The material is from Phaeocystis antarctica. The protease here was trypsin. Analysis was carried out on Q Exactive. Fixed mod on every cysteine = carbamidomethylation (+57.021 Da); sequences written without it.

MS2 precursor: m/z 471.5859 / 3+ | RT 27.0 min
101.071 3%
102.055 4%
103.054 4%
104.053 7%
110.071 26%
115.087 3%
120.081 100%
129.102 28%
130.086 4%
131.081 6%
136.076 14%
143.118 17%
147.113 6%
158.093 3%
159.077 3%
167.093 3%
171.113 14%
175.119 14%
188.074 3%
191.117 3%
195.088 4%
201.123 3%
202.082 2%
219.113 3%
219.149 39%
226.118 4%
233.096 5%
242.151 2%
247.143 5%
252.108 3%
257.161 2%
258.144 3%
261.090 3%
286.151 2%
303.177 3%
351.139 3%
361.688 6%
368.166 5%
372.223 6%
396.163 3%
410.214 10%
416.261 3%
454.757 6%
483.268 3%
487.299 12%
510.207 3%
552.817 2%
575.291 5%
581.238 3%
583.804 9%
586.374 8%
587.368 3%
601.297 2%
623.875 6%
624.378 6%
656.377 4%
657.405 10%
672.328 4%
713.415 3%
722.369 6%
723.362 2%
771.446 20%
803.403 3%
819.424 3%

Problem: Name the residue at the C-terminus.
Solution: That is arginine (R).

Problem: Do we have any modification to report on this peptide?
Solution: No reportable modification.

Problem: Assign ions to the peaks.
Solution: 175.119 y1, 303.177 y2, 416.261 y3, 487.299 y4, 657.405 y6, 771.446 y7, 454.757 y8²⁺, 483.268 y9²⁺, 583.804 y11²⁺, 247.143 b2, 158.093 y1-NH3, 286.151 y2-NH3, 575.291 y11-NH3²⁺, 219.149 a2, 143.118 internal-AV-CO, 167.093 internal-GH-CO, 171.113 internal-AV, 195.088 internal-GH, 202.082 internal-SN, 242.151 internal-LQ, 252.108 internal-HN, 396.163 internal-SNGH, 101.071 immonium Q, 110.071 immonium H, 120.081 immonium F

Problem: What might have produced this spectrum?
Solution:
#1 FVSNGHNAVALQR (99%)